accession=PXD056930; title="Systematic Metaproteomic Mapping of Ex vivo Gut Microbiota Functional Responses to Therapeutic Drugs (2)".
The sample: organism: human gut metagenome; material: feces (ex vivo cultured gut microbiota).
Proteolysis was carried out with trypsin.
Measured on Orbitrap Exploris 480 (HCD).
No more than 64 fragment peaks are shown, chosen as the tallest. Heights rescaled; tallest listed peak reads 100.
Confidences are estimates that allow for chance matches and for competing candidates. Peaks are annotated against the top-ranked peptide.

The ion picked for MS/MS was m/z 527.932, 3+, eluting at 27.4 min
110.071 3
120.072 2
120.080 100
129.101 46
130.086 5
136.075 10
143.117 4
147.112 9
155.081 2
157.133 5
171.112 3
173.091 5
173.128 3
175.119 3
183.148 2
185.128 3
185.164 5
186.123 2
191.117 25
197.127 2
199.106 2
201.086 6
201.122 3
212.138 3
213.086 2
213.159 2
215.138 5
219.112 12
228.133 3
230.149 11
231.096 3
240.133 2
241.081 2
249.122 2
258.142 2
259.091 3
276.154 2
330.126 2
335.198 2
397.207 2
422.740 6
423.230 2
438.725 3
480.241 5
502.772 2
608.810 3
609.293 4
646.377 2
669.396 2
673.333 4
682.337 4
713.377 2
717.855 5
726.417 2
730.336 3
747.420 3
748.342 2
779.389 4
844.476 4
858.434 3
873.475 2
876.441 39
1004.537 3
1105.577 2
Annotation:
120.080	imm F
129.101	y1-H2O
876.441	y8
191.117	a2
219.112	b2
230.149	TK internal
147.112	y1
201.086	AE internal
717.855	y13++
130.086	y1-NH3
173.091	AE-CO internal
480.241	y4
682.337	y12++
673.333	y12-H2O++
779.389	y7
143.117	GL-CO internal
438.725	y8++
259.091	EE internal
212.138	TK-H2O internal
1004.537	y9
858.434	y8-H2O
231.096	ET internal
608.810	y11-H2O++
171.112	GL internal
155.081	PG internal
258.142	y2-H2O
1105.577	y10
276.154	y2
213.086	ET-H2O internal
330.126	AEE internal
397.207	PGLE internal
502.772	y9++
241.081	EE-H2O internal
Leading candidate: FAEETKPGLEGFEK, 0.99
Formula: C72H108N16O24
Monoisotopic mass: 1580.7722 Da
Explained intensity: 78%
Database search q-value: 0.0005
Measured neutral mass: 1580.774 Da
Peptide ends: one end was not made by the enzyme
Stretches of unproven order: G8-E10, G11-F12